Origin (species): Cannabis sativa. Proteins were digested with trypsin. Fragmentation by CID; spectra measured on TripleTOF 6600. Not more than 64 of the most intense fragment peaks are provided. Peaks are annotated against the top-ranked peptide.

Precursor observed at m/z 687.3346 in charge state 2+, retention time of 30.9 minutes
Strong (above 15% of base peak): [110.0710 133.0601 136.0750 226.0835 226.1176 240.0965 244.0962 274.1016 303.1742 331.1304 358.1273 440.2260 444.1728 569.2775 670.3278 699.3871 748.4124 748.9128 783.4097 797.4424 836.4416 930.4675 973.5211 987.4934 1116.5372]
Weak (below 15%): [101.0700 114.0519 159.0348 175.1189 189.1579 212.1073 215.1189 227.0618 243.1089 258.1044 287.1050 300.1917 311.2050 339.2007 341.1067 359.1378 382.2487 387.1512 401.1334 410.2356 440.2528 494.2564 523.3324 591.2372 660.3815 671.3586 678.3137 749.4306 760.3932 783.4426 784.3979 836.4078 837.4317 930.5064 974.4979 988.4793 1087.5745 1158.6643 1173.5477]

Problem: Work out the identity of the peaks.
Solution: y1 = 175.1189, y2 = 303.1742, y4 = 569.2775, y5 = 670.3278, y6 = 783.4097, y7 = 930.4675, y8 = 987.4934, y8++ = 494.2564, y9 = 1116.5372, y10 = 1173.5477, b3 = 258.1044, b4 = 387.1512, b5 = 444.1728, b6 = 591.2372, b3-H2O = 240.0965, prec-H2O++ = 678.3137, int SGE = 274.1016, Imm-Q = 101.0700, Imm-H = 110.0710

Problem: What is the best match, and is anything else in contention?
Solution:
1. (ac)-ASGEGFLTEHQR (confidence 99%)

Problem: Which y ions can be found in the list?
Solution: y1, y2, y4, y5, y6, y7, y8, y9 and y10.

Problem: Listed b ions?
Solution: b3, b4, b5 and b6.

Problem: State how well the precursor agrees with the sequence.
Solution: Expected m/z 687.3258; deviation +12.7 ppm.